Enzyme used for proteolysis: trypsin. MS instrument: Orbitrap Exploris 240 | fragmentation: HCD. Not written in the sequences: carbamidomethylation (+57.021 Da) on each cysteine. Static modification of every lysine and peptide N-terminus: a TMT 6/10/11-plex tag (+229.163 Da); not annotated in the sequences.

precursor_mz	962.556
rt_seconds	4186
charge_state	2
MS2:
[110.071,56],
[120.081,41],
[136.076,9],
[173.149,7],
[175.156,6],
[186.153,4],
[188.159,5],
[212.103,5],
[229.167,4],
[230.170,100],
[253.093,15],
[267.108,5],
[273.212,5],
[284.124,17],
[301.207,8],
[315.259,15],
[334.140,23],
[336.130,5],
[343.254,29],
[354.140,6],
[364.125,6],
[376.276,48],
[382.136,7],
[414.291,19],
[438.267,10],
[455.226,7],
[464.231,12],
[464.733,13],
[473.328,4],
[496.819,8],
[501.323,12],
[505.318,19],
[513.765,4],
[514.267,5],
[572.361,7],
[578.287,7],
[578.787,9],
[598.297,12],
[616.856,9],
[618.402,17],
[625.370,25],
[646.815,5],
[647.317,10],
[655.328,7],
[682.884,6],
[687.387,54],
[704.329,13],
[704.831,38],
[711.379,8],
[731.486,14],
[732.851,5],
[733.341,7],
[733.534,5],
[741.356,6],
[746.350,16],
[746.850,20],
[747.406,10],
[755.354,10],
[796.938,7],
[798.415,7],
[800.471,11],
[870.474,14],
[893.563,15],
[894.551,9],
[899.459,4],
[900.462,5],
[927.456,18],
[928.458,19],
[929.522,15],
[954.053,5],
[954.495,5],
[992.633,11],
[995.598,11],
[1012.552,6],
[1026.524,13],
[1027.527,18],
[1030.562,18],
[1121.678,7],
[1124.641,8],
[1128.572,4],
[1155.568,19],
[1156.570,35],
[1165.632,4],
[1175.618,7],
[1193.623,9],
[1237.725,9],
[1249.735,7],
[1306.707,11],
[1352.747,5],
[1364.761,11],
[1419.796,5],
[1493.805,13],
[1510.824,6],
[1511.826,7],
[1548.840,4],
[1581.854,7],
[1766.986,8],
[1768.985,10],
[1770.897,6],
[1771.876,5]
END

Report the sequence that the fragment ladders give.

The precursor m/z of 962.556 at charge 2+ translates to a neutral mass of 1923.097 Da.

Start at 19.018 (water plus a proton) and follow the y series from the C-terminus:
y1 376.276: +357.258 = K(+229.16)
y2 505.318: +129.042 = E
y3 618.402: +113.084 = L/I
y4 731.486: +113.084 = L/I
y5 894.551: +163.065 = Y
y6 995.598: +101.047 = T
y7 1124.641: +129.043 = E
y8 1237.725: +113.084 = L/I
y9 1352.747: +115.022 = D
y11 1510.824: +158.077 = a gap (could be A + S, or G + T, in either order)
y12 1581.854: +71.030 = A
Step from the final y ion to the whole peptide (MH+): 342.25 = L/I with the terminal +229.16

Beginning at a proton (1.007), read the b ions from the N-terminus:
b1 343.254: +342.247 = L/I with the terminal +229.16
b2 414.291: +71.037 = A
b3 501.323: +87.032 = S
b4 572.361: +71.038 = A
b5 687.387: +115.026 = D
b6 800.471: +113.084 = L/I
b7 929.522: +129.051 = E
b8 1030.562: +101.040 = T
b9 1193.623: +163.061 = Y
b10 1306.707: +113.084 = L/I
b11 1419.796: +113.089 = L/I
b12 1548.840: +129.044 = E
Gap from the last b ion to MH+ - H2O: 357.25 = K(+229.16)

Result: LASADIETYLLEK, 1923.097 Da (calculated). Caveat: nothing in these steps tells L from I.

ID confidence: secure
Matched peaks: 136.076 immonium Y | 230.170 tag ion | 315.259 a1 | 343.254 b1 | 376.276 y1 | 414.291 b2 | 473.328 a3 | 501.323 b3 | 505.318 y2 | 572.361 b4 | 618.402 y3 | 687.387 b5 | 731.486 y4 | 747.406 y11-NH3²⁺ | 800.471 b6 | 894.551 y5 | 929.522 b7 | 995.598 y6 | 1012.552 b8-H2O | 1030.562 b8 | 1124.641 y7 | 1165.632 a9 | 1175.618 b9-H2O | 1193.623 b9 | 1237.725 y8 | 1306.707 b10 | 1352.747 y9 | 1419.796 b11 | 1493.805 y11-NH3 | 1510.824 y11 | 1511.826 y11 M+1 | 1548.840 b12 | 1581.854 y12